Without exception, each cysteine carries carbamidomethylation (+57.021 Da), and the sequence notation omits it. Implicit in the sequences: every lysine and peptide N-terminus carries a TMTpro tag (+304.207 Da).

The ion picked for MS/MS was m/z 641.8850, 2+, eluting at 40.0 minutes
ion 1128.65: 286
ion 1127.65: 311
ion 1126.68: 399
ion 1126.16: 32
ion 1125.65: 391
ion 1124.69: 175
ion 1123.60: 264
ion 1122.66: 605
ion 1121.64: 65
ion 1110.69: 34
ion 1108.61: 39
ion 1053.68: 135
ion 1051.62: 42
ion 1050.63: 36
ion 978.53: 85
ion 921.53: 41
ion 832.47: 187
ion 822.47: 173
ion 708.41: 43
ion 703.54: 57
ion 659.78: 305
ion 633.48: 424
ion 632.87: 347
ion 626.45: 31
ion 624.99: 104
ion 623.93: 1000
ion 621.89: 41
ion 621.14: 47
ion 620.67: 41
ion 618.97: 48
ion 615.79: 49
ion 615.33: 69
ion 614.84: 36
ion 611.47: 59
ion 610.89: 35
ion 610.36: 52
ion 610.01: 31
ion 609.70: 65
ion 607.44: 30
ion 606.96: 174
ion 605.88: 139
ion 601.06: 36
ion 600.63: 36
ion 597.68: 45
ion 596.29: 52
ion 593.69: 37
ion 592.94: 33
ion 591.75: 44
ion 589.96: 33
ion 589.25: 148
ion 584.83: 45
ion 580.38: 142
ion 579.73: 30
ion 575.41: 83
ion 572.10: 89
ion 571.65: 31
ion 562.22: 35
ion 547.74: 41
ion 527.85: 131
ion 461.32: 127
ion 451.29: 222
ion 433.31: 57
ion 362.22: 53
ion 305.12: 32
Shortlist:
1. GAAAQEK, probability 98%
PTMs: only the fixed ones
Calculated mass: 1281.7538 Da
Mass error: +1.3 ppm
Bonds covered: 4 of 6
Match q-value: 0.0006
Protein: UPF0232 protein J4032_00025 (J4032_00025, A0ABY3WBZ9)
Position in protein: 34-40
Observed mass: 1281.755 Da
Ion assignments: 451.29 -> y1 | 580.38 -> y2 | 708.41 -> y3 | 921.53 -> y6 | 461.32 -> y6++ | 362.22 -> b1 | 575.41 -> b4 | 703.54 -> b5 | 832.47 -> b6 | 632.87 -> prec-H2O++

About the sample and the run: Source organism: Streptomyces formicae. Sample details: material: whole-cell biomass; medium: SFM agar; time: 5 days growth. The digest was prepared with trypsin. Fragmentation was carried out by CID, with Orbitrap Eclipse as the instrument. The fragment scans are low resolution (about ±0.5 m/z).